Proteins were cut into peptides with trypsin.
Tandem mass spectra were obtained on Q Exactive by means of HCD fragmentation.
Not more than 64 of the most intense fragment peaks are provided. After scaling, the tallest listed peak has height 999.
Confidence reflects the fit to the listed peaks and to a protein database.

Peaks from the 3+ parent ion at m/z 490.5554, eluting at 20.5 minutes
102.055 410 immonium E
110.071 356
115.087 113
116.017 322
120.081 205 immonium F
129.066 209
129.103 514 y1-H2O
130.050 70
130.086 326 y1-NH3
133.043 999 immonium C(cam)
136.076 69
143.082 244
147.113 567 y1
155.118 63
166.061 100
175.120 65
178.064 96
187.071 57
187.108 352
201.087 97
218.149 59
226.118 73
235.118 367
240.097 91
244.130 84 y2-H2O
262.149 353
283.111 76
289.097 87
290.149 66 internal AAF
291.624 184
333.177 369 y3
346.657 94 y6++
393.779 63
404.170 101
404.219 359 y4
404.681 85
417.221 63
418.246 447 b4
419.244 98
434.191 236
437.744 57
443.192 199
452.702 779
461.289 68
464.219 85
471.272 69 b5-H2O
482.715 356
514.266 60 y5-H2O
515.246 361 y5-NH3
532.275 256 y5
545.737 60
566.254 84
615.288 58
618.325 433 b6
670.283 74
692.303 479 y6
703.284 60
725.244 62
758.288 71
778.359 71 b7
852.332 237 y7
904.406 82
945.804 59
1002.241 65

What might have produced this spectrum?
KAAFAEC[+57.0215]C[+57.0215]QAADK
How sure: 99%

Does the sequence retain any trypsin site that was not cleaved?
The peptide has 1, after K1.

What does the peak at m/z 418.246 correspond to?
m/z: 418.246 | Ion: b4 | Description: the first 4 residues (KAAF), charge 1+

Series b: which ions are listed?
b4, b6 and b7.

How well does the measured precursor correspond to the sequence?
Theoretical m/z 490.5552; mass error +0.3 ppm.